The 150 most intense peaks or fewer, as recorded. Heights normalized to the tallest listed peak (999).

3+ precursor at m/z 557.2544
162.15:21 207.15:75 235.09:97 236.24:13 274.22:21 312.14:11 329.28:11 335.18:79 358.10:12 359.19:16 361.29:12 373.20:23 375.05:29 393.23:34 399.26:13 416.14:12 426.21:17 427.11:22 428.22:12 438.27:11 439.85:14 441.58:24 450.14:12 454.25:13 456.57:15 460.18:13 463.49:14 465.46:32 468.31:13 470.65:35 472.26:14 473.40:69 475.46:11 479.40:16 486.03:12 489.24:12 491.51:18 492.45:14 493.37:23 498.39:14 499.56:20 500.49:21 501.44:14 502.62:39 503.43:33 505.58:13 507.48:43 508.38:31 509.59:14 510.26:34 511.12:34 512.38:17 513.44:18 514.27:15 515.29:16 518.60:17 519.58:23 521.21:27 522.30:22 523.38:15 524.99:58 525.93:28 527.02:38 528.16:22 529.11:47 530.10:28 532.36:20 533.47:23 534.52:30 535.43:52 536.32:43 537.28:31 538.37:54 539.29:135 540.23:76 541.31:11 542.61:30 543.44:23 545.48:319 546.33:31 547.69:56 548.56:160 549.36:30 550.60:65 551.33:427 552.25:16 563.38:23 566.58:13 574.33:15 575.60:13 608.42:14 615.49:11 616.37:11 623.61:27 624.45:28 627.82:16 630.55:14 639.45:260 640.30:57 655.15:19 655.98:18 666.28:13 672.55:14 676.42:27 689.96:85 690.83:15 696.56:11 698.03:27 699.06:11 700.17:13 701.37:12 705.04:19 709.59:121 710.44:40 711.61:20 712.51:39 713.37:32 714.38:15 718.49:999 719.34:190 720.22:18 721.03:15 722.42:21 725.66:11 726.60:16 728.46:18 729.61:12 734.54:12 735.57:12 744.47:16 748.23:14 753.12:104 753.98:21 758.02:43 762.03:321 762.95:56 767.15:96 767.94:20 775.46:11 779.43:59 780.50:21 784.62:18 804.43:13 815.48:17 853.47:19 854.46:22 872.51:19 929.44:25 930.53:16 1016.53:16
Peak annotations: 207.15 (a2), 235.09 (b2), 393.23 (b4), 539.29 (b5-NH3), 551.33 (precursor-H2O 3+), 639.45 (y10 2+), 689.96 (y11 2+), 709.59 (y12-H2O 2+), 718.49 (y12 2+), 722.42 (y6), 753.12 (y13-H2O 2+), 762.03 (y13 2+)
Possible identities:
#1 FSGTYTC[+57.0215]MNTFKGR [very strong]
Modified residues: carbamidomethylation on C7; Formula: C72H108N20O22S2; Monoisotopic mass: 1668.7388 Da; Explained intensity: 41%; Cleavages seen: 5 of 13; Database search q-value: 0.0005; Observed mass: 1668.741 Da; Order not shown by the fragments: Y5-M8, N9-R14

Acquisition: Instrument used: Orbitrap Fusion ETD. Fragmentation used: CID. Low-resolution MS/MS; allow 0.5 m/z on fragment masses. The peptides are synthetic standards.